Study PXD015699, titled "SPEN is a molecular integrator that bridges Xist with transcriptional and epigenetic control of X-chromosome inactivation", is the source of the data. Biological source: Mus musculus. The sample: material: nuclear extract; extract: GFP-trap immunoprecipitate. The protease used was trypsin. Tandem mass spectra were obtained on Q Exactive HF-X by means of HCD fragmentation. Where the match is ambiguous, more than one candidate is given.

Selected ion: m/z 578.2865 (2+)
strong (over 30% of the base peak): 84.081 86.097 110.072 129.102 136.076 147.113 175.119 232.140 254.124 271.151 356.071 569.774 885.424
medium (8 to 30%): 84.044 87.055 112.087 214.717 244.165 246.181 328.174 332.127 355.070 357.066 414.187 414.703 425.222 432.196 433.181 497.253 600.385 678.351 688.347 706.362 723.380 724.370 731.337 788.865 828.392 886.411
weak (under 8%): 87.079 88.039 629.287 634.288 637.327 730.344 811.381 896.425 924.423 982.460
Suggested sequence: NRGPPPSW(+31.99)GR
Confidence: good
Lower-ranked matches: none
Modified residues: dioxidation on W8
Theoretical neutral mass: 1154.5581 Da
Precursor mass error: +0.3 ppm
Intensity explained: 45%
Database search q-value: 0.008
Protein: Serine/arginine-rich splicing factor 3 (Srsf3, P84104)
Position in protein: 89-98
Organism: Mus musculus
Ions assigned: y(1) = 175.119; prec-NH3++ = 569.774; b(2) = 271.151; b(2)-NH3 = 254.124; y(2) = 232.140; y(8) = 885.424; imm(R-NH3) = 112.087; b(7) = 706.362; b(3) = 328.174; y(3)-H2O = 432.196; y(6) = 731.337; y(7) = 828.392; y(3)-NH3 = 433.181; a(1) = 87.055; b(7)-H2O = 688.347; b(4) = 425.222; y(7)++ = 414.703; y(5) = 634.288; b(8) = 924.423; y(7)-NH3 = 811.381